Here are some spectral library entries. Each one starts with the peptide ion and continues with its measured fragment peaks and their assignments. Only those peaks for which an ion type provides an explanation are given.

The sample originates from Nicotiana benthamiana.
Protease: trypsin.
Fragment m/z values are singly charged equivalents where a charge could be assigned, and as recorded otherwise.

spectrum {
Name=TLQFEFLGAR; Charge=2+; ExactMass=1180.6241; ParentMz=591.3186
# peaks
101.071: 41% (immonium Q)
102.055: 9% (immonium E)
120.081: 29% (immonium F)
143.118: 6% (internal LG-CO)
158.092: 4% (y1-NH3)
171.113: 3% (internal LG)
175.119: 21% (y1)
187.144: 98% (a2)
215.139: 26% (b2)
242.149: 6% (internal LQ)
248.139: 5% (internal QF-CO)
259.106: 3% (internal FE-H2O)
276.134: 6% (internal QF)
277.118: 3% (internal FE)
303.177: 24% (y3)
343.197: 10% (b3)
416.261: 15% (y4)
563.329: 30% (y5)
692.372: 42% (y6)
839.441: 100% (y7)
949.488: 64% (y8-H2O)
950.474: 26% (y8-NH3)
967.498: 87% (y8)
}
ID confidence: 99%

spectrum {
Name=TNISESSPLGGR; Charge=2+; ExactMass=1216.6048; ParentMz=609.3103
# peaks
102.055: 1% (immonium E)
173.128: 1% (internal IS-CO)
175.119: 4% (y1)
188.103: 4% (a2)
198.087: 2% (b2-H2O)
199.071: 5% (b2-NH3)
200.139: 4% (internal NI-CO)
201.123: 3% (internal IS)
216.098: 80% (b2)
217.082: 2% (internal SE)
228.134: 2% (internal NI)
232.140: 1% (y2)
289.161: 4% (y3)
301.187: 2% (a3)
311.171: 2% (b3-H2O)
312.155: 2% (b3-NH3)
329.182: 11% (b3)
398.203: 2% (b4-H2O)
399.187: 4% (b4-NH3)
402.246: 1% (y4)
416.214: 3% (b4)
482.275: 1% (y5-NH3)
499.298: 20% (y5)
527.248: 1% (b5-H2O)
586.330: 13% (y6)
600.307: 3% (precursor-H2O 2+)
673.362: 36% (y7)
784.396: 3% (y8-H2O)
802.404: 31% (y8)
871.423: 6% (y9-H2O)
889.436: 100% (y9)
984.516: 3% (y10-H2O)
1002.520: 33% (y10)
}
ID confidence: 99%

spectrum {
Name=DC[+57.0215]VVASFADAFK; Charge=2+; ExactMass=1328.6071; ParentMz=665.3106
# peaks
120.081: 49% (immonium F)
129.102: 21% (y1-H2O)
130.086: 13% (y1-NH3)
143.118: 6% (internal VA-CO)
147.113: 27% (y1)
159.076: 10% (internal AS)
171.113: 6% (internal VA)
187.071: 11% (internal AD)
235.107: 81% (internal SF)
248.070: 13% (a2)
276.065: 89% (b2)
294.181: 10% (y2)
365.218: 12% (y3)
375.133: 48% (b3)
474.200: 14% (b4)
480.245: 9% (y4)
551.282: 8% (y5)
698.352: 12% (y6)
785.381: 42% (y7)
856.419: 100% (y8)
955.488: 100% (y9)
1054.556: 42% (y10)
}
ID confidence: 99%

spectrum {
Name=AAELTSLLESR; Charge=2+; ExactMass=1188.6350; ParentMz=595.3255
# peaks
102.055: 13% (immonium E)
115.086: 23% (a2)
143.081: 51% (b2)
175.119: 8% (y1)
262.151: 14% (y2)
272.124: 42% (b3)
357.213: 3% (a4)
385.207: 7% (b4)
391.194: 12% (y3)
486.256: 3% (b5)
504.277: 26% (y4)
617.361: 14% (y5)
704.393: 56% (y6)
787.425: 4% (y7-H2O)
805.440: 100% (y7)
900.512: 8% (y8-H2O)
918.524: 45% (y8)
1029.554: 5% (y9-H2O)
1047.567: 23% (y9)
}
ID confidence: 99%

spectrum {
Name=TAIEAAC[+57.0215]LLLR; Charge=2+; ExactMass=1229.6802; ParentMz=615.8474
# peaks
102.055: 4% (immonium E)
145.097: 30% (a2)
157.133: 4% (internal AI-CO)
173.092: 48% (b2)
175.119: 14% (y1)
185.128: 4% (internal AI)
199.180: 4% (internal LL-CO)
215.139: 12% (internal IE-CO)
227.175: 2% (internal LL)
243.134: 16% (internal IE)
268.165: 2% (b3-H2O)
286.176: 15% (b3)
288.203: 10% (y2)
314.170: 7% (internal AIE)
401.287: 4% (y3)
415.220: 4% (b4)
514.370: 5% (y4)
674.402: 21% (y5)
745.439: 41% (y6)
816.476: 77% (y7)
927.507: 7% (y8-H2O)
945.518: 100% (y8)
1058.600: 35% (y9)
}
ID confidence: 99%